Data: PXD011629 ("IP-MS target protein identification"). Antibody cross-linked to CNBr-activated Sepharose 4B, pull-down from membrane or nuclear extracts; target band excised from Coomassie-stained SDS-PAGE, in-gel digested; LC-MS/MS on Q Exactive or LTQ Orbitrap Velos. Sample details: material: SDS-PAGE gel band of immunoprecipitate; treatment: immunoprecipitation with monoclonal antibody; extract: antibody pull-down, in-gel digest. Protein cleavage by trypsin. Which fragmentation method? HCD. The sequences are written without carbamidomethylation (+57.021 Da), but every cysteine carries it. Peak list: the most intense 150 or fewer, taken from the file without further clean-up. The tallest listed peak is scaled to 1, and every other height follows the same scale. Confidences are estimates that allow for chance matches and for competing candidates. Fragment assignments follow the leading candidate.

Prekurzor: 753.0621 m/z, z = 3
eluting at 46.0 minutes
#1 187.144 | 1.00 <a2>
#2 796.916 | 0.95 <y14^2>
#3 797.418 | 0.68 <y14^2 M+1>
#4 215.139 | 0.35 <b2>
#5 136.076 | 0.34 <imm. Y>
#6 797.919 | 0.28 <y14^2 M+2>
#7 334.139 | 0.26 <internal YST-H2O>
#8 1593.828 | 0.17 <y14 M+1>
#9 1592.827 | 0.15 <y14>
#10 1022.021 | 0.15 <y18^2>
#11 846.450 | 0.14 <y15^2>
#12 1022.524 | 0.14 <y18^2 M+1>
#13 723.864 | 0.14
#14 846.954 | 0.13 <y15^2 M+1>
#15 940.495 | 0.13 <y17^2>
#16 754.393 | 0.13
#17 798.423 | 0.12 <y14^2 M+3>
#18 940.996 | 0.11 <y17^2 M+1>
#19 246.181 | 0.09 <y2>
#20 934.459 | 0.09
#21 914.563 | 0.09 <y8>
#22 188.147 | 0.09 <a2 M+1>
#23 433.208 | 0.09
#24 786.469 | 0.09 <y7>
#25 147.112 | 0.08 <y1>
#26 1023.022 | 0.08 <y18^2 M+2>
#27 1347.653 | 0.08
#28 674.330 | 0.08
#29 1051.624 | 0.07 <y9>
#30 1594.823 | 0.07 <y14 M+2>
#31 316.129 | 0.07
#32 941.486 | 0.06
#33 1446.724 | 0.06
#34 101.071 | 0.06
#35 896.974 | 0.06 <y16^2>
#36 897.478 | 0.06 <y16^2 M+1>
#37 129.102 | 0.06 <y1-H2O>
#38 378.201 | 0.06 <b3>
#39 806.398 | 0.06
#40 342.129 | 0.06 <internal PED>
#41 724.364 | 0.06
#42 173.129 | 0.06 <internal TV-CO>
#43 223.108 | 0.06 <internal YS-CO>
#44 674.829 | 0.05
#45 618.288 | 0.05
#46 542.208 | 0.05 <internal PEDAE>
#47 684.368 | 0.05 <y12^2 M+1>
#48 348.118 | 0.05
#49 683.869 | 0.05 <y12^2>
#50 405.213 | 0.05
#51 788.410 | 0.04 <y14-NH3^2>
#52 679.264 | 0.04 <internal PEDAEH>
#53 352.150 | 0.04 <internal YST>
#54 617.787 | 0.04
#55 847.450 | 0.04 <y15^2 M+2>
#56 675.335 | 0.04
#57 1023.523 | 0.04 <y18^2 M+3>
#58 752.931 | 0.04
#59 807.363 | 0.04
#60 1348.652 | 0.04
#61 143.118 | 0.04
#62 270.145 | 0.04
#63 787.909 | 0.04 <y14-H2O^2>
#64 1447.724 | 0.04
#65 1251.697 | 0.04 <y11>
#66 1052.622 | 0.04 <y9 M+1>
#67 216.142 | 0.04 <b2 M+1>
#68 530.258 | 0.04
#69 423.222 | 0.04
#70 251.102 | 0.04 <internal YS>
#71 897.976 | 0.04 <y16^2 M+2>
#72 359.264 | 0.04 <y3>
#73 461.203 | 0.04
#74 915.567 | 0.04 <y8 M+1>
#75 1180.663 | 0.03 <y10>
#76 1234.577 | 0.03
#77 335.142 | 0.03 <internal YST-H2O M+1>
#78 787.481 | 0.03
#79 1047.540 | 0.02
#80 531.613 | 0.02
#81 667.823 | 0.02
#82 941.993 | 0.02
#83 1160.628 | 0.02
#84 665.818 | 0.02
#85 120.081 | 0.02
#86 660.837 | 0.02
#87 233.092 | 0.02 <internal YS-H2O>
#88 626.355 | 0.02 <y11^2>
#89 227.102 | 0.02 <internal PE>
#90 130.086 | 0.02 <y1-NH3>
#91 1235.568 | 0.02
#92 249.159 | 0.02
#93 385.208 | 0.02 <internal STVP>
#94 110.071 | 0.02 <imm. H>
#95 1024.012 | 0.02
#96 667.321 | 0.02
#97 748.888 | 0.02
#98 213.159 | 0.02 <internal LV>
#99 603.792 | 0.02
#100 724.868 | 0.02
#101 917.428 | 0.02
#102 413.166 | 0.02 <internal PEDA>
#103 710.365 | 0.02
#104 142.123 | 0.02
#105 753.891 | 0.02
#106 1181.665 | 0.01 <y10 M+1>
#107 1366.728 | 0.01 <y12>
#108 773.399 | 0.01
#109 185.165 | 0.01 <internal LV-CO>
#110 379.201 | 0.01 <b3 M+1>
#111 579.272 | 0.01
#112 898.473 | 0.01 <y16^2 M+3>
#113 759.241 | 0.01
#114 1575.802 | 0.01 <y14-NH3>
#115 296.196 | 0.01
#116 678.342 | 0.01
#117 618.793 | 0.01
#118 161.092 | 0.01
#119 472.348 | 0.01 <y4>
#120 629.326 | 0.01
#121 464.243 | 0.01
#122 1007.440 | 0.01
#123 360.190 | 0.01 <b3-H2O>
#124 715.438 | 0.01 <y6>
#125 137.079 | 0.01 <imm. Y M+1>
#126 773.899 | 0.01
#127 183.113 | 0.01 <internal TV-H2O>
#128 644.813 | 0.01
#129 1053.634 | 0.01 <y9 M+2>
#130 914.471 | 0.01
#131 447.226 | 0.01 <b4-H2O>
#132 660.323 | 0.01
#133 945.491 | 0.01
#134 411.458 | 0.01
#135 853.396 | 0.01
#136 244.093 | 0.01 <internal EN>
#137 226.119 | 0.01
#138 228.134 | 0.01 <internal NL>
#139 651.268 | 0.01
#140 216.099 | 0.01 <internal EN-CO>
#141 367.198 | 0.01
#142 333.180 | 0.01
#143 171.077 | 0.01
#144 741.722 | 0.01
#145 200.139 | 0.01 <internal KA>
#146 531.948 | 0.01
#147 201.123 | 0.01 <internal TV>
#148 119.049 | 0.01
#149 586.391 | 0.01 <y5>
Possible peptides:
- TLYSTVPEDAEHKAENLLVK: 0.99
Modified residues: none
Chemical formula: C100H161N25O34
Monoisotopic mass: 2256.1638 Da
Bond coverage: 17 of 19
Protein match: Dedicator of cytokinesis protein 10 (DOCK10, Q96BY6)
Order not shown by the fragments: T1-L2, P7-E8